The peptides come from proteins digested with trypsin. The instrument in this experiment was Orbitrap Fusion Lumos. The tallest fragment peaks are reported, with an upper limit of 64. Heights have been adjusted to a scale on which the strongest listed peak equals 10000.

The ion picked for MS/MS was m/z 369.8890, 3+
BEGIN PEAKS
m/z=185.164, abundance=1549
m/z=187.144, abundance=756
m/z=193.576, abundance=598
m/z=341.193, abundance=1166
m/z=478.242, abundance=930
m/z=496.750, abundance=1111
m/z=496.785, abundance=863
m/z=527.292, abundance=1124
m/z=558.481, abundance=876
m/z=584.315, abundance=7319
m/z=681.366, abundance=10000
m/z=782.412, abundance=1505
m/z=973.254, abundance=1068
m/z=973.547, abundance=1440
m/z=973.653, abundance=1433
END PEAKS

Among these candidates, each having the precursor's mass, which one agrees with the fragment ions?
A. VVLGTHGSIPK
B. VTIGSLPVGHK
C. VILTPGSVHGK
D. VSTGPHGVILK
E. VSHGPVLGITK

C fits best.

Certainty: confident, 99%
Fragment matches: 681.366 = y7 | 584.315 = y6 | 185.164 = a2 | 782.412 = y8 | 341.193 = y3 | 527.292 = y5 | 478.242 = PGSVH internal